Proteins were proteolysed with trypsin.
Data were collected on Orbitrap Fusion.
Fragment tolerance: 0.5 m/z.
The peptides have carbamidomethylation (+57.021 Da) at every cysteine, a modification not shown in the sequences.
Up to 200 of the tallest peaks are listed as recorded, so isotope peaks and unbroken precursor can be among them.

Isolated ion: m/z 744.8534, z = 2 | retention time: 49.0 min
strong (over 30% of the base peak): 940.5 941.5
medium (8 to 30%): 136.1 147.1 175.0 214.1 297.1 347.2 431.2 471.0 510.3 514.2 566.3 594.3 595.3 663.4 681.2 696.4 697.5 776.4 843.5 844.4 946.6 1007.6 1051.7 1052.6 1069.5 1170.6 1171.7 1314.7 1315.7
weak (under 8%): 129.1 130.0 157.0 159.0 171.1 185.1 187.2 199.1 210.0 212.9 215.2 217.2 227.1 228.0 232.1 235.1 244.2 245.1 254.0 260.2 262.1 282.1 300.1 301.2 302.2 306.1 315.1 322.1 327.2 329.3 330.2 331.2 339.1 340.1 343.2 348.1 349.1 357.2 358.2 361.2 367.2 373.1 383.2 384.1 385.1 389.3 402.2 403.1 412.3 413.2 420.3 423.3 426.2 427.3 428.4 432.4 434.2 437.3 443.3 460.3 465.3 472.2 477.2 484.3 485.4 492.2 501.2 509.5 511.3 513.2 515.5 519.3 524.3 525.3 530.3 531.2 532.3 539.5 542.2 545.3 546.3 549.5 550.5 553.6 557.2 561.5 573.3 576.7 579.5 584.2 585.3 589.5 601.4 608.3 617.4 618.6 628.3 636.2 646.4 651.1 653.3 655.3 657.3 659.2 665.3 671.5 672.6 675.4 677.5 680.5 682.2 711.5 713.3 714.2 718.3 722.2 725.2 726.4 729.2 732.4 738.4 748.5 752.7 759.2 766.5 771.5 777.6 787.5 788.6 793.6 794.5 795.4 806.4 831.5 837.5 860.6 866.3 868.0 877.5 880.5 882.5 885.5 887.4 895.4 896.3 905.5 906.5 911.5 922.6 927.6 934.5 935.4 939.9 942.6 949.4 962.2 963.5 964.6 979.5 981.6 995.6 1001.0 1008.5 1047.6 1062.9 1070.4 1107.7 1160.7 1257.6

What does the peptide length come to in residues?
Residue count: 13.

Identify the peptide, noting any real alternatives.
1. SSGSTEPFWYSIK (0.99)

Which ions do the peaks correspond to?
136.1: Imm-Y
147.1: a2 or y1
175.0: b2
214.1: b3-18
232.1: b3
260.2: y2
301.2: b4-18
347.2: y3
402.2: b5-18
471.0: y7(2+)
510.3: y4
511.3: y4+i
531.2: b6-18
628.3: b7-18
646.4: b7
696.4: y5
697.5: y5+i
843.5: y6
922.6: y7-18
940.5: y7
941.5: y7+i
979.5: b9
1069.5: y8
1070.4: y8+i
1170.6: y9
1171.7: y9+i
1314.7: y11
1315.7: y11+i